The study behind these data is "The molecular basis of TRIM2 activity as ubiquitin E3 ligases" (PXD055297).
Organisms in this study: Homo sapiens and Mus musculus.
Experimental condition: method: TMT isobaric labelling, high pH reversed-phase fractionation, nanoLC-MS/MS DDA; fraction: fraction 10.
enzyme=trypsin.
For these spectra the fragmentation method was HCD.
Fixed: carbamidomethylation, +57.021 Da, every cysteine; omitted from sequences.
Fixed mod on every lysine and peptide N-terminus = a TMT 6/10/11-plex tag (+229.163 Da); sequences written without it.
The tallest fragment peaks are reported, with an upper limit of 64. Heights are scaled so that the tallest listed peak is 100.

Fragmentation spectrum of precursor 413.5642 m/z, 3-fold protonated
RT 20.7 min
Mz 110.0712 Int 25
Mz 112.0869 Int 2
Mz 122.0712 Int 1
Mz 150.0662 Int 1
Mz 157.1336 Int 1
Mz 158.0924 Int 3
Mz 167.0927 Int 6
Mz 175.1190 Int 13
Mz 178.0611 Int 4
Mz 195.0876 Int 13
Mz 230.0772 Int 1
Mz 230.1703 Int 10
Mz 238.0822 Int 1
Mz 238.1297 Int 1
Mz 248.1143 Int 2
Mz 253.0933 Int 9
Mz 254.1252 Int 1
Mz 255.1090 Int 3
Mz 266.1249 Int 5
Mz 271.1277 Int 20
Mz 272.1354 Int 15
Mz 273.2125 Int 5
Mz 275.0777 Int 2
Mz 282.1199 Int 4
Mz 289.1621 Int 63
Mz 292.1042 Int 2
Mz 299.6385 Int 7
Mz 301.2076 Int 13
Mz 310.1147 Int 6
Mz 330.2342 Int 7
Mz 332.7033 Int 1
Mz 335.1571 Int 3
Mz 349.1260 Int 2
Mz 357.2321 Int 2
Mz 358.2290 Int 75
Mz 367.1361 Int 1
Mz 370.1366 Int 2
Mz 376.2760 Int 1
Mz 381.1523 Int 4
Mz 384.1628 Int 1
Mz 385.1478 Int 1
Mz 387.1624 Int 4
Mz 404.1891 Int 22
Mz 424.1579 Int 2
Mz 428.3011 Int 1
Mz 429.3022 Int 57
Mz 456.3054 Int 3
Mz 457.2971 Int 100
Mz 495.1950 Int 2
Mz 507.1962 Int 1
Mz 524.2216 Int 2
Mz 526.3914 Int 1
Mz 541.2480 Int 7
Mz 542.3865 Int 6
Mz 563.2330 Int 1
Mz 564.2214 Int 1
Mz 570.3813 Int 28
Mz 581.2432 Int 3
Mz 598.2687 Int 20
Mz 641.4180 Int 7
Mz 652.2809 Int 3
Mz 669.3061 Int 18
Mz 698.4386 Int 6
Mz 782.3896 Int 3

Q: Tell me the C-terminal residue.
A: R (arginine).

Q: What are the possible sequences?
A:
1. AGVLAGHDNR - 0.99

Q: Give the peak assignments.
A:
- 175.1190: y1
- 289.1621: y2
- 404.1891: y3
- 541.2480: y4
- 271.1277: y4^2+
- 598.2687: y5
- 299.6385: y5^2+
- 669.3061: y6
- 335.1571: y6^2+
- 782.3896: y7
- 301.2076: b1
- 358.2290: b2
- 457.2971: b3
- 570.3813: b4
- 641.4180: b5
- 698.4386: b6
- 158.0924: y1-17
- 272.1354: y2-17
- 387.1624: y3-17
- 524.2216: y4-17
- 581.2432: y5-17
- 652.2809: y6-17
- 273.2125: a1
- 330.2342: a2
- 429.3022: a3
- 542.3865: a4
- 167.0927: int. GH-28
- 195.0876: int. GH
- 230.0772: int. DN
- 253.0933: int. HD
- 266.1249: int. AGH
- 310.1147: int. GHD
- 367.1361: int. HDN
- 381.1523: int. AGHD
- 424.1579: int. GHDN
- 110.0712: imm H
- 112.0869: imm R-17
- 230.1703: cleaved tag